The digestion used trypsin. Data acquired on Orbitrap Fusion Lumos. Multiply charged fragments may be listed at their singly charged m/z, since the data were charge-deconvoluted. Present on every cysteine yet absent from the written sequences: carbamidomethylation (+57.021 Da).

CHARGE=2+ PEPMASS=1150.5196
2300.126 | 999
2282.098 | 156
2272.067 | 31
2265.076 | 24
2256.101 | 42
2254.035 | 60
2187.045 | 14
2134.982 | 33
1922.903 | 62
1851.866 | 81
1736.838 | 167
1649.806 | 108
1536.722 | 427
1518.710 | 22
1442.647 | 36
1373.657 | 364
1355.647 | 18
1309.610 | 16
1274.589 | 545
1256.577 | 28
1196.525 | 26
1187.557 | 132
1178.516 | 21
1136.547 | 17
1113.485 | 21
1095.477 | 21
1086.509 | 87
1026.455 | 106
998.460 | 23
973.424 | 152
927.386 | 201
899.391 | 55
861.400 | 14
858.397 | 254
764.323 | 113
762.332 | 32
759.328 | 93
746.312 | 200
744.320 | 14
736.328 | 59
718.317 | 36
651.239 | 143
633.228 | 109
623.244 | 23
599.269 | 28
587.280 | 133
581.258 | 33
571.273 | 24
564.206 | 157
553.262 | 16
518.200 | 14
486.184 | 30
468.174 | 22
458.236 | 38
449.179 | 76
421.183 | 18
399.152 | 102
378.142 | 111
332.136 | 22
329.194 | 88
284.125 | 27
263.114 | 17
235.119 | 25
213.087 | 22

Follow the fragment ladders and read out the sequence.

The 2+ precursor at m/z 1150.5196 corresponds to a neutral mass of 2299.025 Da.

The y-ion series, read from the C-terminus, with a start of 19.018 (water plus a proton):
y 329.194: +310.176 = a gap (residues unknown)
y 458.236: +129.042 = E
y 587.280: +129.044 = E
y 759.328: +172.048 = possibly D + G (order not shown)
y 858.397: +99.069 = V
y 973.424: +115.027 = D
y 1086.509: +113.085 = L/I
y 1187.557: +101.048 = T
y 1274.589: +87.032 = S
y 1373.657: +99.068 = V
y 1536.722: +163.065 = Y
y 1649.806: +113.084 = L/I
y 1736.838: +87.032 = S
y 1851.866: +115.028 = D
y 1922.903: +71.037 = A
y 2134.982: +212.079 = possibly D + P (order not shown)
Taking the last y ion from MH+ leaves 165.05 = H with the terminal +27.99

Stepping through the b ions from the N-terminus, beginning from a proton (1.007):
b2 263.114: +262.107 = possibly D + F (order not shown)
b3 378.142: +115.028 = D
b4 449.179: +71.037 = A
b5 564.206: +115.027 = D
b6 651.239: +87.033 = S
b7 764.323: +113.084 = L/I
b8 927.386: +163.063 = Y
b9 1026.455: +99.069 = V
b10 1113.485: +87.030 = S
b 1442.647: +329.162 = a gap (residues unknown)

Given the precursor mass, the b ion at 263.114 and the y ion at 2134.982 break bonds that are 97.06 apart: P

From these steps alone: (fo)-HPDADSLYVSTLDV{172.048}EE{310.176}. Leu and Ile weigh the same, so both are written L.

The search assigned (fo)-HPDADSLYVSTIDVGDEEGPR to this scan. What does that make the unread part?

- GD: calculated 172.048, observed 172.048
- GPR: calculated 310.175, observed 310.176
Calculated mass 2299.024 Da; observed 2299.025 Da.

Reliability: very likely, 85%
Matched peaks: 329.19 [y(3)] | 458.24 [y(4)] | 587.28 [y(5)] | 759.33 [y(7)] | 858.40 [y(8)] | 973.42 [y(9)] | 1086.51 [y(10)] | 1187.56 [y(11)] | 1274.59 [y(12)] | 1373.66 [y(13)] | 1536.72 [y(14)] | 1649.81 [y(15)] | 1736.84 [y(16)] | 1851.87 [y(17)] | 1922.90 [y(18)] | 2134.98 [y(20)] | 263.11 [b(2)] | 378.14 [b(3)] | 449.18 [b(4)] | 564.21 [b(5)] | 651.24 [b(6)] | 764.32 [b(7)] | 927.39 [b(8)] | 1026.46 [b(9)] | 1113.49 [b(10)] | 1442.65 [b(13)] | 1256.58 [y(12)-H2O] | 1355.65 [y(13)-H2O] | 1518.71 [y(14)-H2O] | 633.23 [b(6)-H2O] | 746.31 [b(7)-H2O] | 1095.48 [b(10)-H2O] | 1196.53 [b(11)-H2O] | 1309.61 [b(12)-H2O] | 235.12 [a(2)] | 421.18 [a(4)] | 623.24 [a(6)] | 736.33 [a(7)] | 899.39 [a(8)] | 998.46 [a(9)] | 213.09 [internal PD] | 284.13 [internal PDA] | 399.15 [internal PDAD] | 486.18 [internal PDADS] | 599.27 [internal PDADSL]